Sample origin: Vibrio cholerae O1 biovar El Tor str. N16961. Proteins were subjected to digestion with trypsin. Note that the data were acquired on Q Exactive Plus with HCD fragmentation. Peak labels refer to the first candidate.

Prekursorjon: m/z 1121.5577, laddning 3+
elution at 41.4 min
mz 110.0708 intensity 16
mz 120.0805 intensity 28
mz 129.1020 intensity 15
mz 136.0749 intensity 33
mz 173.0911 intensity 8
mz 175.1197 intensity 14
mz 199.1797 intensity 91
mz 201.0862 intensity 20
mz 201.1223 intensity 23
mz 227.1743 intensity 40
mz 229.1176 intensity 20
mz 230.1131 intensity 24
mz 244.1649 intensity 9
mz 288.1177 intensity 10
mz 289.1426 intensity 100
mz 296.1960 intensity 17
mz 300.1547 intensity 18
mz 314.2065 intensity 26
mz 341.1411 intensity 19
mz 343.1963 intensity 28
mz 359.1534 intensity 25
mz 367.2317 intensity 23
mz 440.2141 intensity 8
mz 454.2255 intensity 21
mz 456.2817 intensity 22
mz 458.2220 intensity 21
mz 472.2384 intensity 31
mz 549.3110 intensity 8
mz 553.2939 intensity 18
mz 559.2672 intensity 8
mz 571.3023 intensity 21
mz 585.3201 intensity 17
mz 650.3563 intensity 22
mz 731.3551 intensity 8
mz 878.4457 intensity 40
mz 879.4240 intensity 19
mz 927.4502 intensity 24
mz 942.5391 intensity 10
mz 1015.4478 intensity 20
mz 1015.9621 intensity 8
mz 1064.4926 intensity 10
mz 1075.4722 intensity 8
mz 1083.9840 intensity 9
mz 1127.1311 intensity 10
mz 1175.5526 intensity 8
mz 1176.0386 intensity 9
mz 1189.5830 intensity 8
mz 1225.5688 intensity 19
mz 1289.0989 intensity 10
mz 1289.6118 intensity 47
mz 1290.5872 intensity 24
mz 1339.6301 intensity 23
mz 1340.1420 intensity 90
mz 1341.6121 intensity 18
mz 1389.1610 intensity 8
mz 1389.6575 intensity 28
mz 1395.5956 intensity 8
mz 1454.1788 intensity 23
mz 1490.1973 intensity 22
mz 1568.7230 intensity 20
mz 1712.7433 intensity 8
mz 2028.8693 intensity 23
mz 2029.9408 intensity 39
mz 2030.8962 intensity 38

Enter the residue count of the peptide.
A total of 32 residues.

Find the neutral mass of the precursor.
That works out to 3361.651 Da: (m/z − 1.00728) × 3.

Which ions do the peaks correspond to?
y1+: 175.12
y6+: 731.36
y7+: 878.45
y9+: 1064.49
y12+: 1395.60
y15+: 1712.74
y18+: 2029.94
y18++: 1015.45
y19++: 1083.98
y21++: 1176.04
y22++: 1225.57
y24++: 1289.61
y25++: 1340.14
y26++: 1389.66
y27++: 1454.18
y30++: 1568.72
b2+: 227.17
b3+: 314.21
b5+: 456.28
b6+: 585.32
y19-NH3++: 1075.47
b3-H2O+: 296.20
b4-H2O+: 367.23
a2+: 199.18
AE-CO internal: 173.09
AE internal: 201.09
IS internal: 201.12
EV internal: 229.12
SAA internal: 230.11
AEV internal: 300.15
ISAA internal: 343.20
SAAE internal: 359.15
immonium H: 110.07
immonium F: 120.08
immonium Y: 136.07

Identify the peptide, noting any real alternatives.
IISAAEVTGAVAIHPGYGFLSEN[Deamidated]ADFAEQVER (0.95)

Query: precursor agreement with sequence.
The deviation from the calculated m/z of 1121.5562 is +1.4 ppm.

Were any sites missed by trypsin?
Missed sites: 0.